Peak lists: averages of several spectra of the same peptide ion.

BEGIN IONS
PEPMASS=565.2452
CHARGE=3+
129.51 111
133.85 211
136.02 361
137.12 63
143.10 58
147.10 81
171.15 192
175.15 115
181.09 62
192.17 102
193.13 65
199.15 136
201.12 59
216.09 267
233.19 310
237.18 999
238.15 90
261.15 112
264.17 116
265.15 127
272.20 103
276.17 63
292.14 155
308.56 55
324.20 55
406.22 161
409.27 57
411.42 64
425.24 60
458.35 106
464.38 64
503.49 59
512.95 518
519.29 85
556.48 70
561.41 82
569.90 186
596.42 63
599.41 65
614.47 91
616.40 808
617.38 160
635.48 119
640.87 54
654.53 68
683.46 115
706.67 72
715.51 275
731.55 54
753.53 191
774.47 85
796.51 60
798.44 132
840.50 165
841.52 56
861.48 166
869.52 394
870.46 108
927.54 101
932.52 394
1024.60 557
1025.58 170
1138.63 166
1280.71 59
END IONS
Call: TYC[Carbamidomethyl]MNPSSHPGWTR 99%
PTMs: carbamidomethylation on C3; Calculated mass: 1692.7137 Da; Order not fixed by the main ion series: T1-Y2, G11-W12
Ions assigned: [(237.18, "a2"), (616.40, "y5"), (1024.60, "y9"), (512.95, "y9^2"), (136.02, "imm Y"), (715.51, "y12^2"), (753.53, "y6"), (569.90, "y10^2"), (1025.58, "y9 M+1"), (1138.63, "y10"), (840.50, "y7"), (617.38, "y5 M+1"), (265.15, "b2"), (635.48, "y11^2"), (175.15, "y1"), (927.54, "y8"), (519.29, "y4"), (599.41, "y5-NH3"), (464.38, "y8^2"), (276.17, "y2"), (425.24, "b3"), (841.52, "y7 M+1")]

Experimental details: The sample is from Zea mays. Fragment ions were generated by HCD. MS2 resolution: low (0.5 m/z tolerance).